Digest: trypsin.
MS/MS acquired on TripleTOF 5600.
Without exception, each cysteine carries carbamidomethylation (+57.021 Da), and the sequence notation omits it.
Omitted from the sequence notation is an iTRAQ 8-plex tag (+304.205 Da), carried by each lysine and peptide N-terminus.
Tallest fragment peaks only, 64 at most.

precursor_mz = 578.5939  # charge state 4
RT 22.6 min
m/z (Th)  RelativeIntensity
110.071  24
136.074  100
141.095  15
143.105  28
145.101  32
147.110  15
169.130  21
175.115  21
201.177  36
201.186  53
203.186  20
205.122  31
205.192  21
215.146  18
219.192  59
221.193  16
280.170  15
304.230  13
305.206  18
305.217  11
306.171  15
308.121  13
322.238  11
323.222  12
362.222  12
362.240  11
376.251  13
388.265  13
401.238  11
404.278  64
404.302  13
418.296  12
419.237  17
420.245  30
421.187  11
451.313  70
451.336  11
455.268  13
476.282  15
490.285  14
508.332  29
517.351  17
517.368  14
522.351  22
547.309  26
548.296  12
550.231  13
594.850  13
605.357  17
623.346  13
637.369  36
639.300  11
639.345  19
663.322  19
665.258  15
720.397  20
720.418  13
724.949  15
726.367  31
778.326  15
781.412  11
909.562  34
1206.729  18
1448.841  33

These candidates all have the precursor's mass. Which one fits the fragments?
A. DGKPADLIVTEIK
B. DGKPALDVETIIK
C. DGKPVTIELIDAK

C, sequence DGKPVTIELIDAK. Matching b and y ions: 4 for A, 4 for B and 9 for C.

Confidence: very strong, 99%
Annotated peaks: 451.31 (y1) | 522.35 (y2) | 637.37 (y3) | 420.25 (b1) | 909.56 (b3) | 455.27 (b3^2+) | 1206.73 (b6) | 1448.84 (b8) | 724.95 (b8^2+) | 594.85 (b6-H2O^2+) | 305.21 (whole tag)